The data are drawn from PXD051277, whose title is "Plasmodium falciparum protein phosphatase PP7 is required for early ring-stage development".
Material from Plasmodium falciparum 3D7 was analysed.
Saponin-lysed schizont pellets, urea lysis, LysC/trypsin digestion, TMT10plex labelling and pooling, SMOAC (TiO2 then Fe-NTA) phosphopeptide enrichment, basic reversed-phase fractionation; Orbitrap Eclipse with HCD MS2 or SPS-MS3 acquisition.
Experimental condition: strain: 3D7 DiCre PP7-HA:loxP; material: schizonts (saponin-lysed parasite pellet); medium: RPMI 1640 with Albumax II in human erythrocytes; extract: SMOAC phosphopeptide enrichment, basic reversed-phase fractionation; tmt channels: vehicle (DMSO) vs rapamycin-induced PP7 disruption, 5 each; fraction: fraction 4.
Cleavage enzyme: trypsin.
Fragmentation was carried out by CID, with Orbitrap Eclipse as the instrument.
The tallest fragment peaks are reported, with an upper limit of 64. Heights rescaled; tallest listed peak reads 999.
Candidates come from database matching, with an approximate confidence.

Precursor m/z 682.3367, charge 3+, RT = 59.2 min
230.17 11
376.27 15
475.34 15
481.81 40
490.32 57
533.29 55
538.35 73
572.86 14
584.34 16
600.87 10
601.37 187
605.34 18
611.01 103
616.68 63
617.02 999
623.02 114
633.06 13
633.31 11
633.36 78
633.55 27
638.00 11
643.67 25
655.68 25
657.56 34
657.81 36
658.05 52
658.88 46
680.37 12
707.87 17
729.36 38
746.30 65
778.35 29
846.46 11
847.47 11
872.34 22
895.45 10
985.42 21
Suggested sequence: [TMT6plex]-YGT[Phospho]DGS[Phospho]IK[TMT6plex]DNK[TMT6plex]
Match confidence: 0.90
Lower-ranked matches: [TMT6plex]-Y[Phospho]GTDGS[Phospho]IK[TMT6plex]DNK[TMT6plex], probability 0.10
Theoretical neutral mass: 2043.9888 Da | Precursor mass error: -0.3 ppm | Explained intensity: 30% | Bond coverage: 7 of 10 | Observed mass: 2043.988 Da
Peak assignments, assuming the first:
601.37: y7-H3PO4 2+
538.35: y5 2+
746.30: b4
490.32: y2
533.29: b3-H3PO4
658.88: y8-H3PO4 2+
481.81: y4 2+
729.36: b9-H3PO4 2+
778.35: b9 2+
872.34: b6-H3PO4
985.42: b7-H3PO4
605.34: y3
707.87: y8 2+
376.27: y1
572.86: y6-H3PO4 2+
230.17: tag ion